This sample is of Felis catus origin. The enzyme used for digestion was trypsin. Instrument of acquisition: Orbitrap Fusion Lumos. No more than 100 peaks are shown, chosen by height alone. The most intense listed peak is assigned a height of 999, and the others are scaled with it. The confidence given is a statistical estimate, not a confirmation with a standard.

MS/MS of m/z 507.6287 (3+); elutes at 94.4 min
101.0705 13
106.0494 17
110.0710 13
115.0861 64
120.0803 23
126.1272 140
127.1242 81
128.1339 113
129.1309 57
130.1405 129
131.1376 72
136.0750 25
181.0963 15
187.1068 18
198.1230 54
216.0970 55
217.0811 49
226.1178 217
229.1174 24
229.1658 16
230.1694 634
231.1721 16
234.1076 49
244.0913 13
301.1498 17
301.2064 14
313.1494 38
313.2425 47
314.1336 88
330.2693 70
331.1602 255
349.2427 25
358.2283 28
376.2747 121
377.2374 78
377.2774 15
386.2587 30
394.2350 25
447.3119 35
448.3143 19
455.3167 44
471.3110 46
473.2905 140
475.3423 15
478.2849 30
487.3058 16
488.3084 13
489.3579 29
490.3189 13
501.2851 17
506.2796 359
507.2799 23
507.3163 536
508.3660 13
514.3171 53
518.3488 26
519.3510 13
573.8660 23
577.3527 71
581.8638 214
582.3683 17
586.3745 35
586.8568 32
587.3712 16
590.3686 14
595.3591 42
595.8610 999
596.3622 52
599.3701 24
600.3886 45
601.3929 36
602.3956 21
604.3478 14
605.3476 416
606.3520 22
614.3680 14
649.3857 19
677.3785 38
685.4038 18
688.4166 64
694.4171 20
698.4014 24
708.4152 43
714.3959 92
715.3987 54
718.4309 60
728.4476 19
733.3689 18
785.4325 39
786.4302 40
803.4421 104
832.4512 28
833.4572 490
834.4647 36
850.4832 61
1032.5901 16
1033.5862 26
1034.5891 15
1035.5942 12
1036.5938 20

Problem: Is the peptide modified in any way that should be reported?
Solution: Yes. Modification(s): a TMT 6/10/11-plex tag on the N-terminus and a TMT 6/10/11-plex tag on K6.

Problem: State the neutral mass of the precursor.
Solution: M = (m/z − 1.00728) × 3 = 1519.864 Da.

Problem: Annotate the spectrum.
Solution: 106.0494 is y1 | 234.1076 is y2 | 331.1602 is y3 | 688.4166 is y4 | 803.4421 is y5 | 377.2374 is b1 | 605.3476 is b3 | 718.4309 is b4 | 833.4572 is b5 | 595.8610 is b6++ | 708.4152 is b8++ | 216.0970 is y2-H2O | 217.0811 is y2-NH3 | 313.1494 is y3-H2O | 314.1336 is y3-NH3 | 785.4325 is y5-H2O | 586.8568 is b6-H2O++ | 349.2427 is a1 | 478.2849 is a2 | 577.3527 is a3 | 198.1230 is PQ-CO internal | 226.1178 is PQ internal | 229.1174 is EV internal | 455.3167 is K[TMT6plex]P internal | 473.2905 is DK[TMT6plex] internal | 586.3745 is IDK[TMT6plex] internal | 698.4014 is DK[TMT6plex]PQ internal | 101.0705 is imm. Q | 120.0803 is imm. F | 230.1694 is cleaved tag | 126.1272 is tag reporter | 127.1242 is tag reporter | 128.1339 is tag reporter | 129.1309 is tag reporter | 130.1405 is tag reporter | 131.1376 is tag reporter | 231.1721 is cleaved tag isotope | 596.3622 is b6++ isotope | 606.3520 is b3 isotope | 834.4647 is b5 isotope

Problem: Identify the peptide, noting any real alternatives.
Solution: [TMT6plex]-FEVIDK[TMT6plex]PQS
Confidence in the match: 99%
Runners-up: none found